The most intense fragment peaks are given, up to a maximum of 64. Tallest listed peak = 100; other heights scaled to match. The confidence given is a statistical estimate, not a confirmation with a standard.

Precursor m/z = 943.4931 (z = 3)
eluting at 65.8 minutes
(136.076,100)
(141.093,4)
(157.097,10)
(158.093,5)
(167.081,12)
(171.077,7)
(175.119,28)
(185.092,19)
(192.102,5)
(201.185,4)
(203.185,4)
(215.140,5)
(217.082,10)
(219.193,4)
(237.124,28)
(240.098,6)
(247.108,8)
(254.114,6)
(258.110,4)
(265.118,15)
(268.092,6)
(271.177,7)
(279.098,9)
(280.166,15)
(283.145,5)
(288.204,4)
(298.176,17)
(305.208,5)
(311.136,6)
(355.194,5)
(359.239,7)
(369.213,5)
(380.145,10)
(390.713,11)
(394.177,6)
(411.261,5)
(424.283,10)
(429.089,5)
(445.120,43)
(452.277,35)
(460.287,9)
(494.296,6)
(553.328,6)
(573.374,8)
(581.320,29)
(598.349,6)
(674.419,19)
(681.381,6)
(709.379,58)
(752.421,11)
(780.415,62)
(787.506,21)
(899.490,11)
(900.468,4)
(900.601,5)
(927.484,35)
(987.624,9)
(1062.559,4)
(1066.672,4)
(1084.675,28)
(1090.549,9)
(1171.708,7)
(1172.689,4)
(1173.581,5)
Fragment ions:
mz,ion
136.076,Y immonium
157.097,internal SP-CO
158.093,y1-NH3
167.081,internal SP-H2O
175.119,y1
185.092,internal SP
215.140,internal LT
217.082,internal DT
237.124,internal YT-CO
240.098,internal EQ-H2O
247.108,internal YT-H2O
258.110,internal EQ
265.118,internal YT
271.177,y2-NH3
279.098,internal YD
280.166,internal PSI-H2O
283.145,internal FY-CO
288.204,y2
298.176,internal PSI
305.208,whole tag
311.136,internal FY
359.239,y3
380.145,internal TYD
411.261,internal PSIL
424.283,a1
452.277,b1
460.287,y4
553.328,a2
573.374,y5
581.320,b2
674.419,y6
681.381,a3
709.379,b3
752.421,a4
780.415,b4
787.506,y7
899.490,a5
900.601,y8
927.484,b5
987.624,y9
1062.559,a6
1066.672,y10-H2O
1084.675,y10
1090.549,b6
1171.708,y11
1173.581,b7-H2O
Potential peptides:
1. [+304.2054]-FEQAFYTYDTSSPSILTLTAIR | very strong
Calculated mass: 2827.4587 Da | Explained intensity: 84% | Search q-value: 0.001 | Neutral mass: 2827.457 Da

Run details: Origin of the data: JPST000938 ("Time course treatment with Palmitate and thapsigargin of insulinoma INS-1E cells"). The sample was prepared from Rattus rattus. Sample details: material: INS-1E insulinoma cells; strain: INS-1E. The enzyme used for digestion was trypsin. These are HCD spectra acquired on LTQ Orbitrap Velos.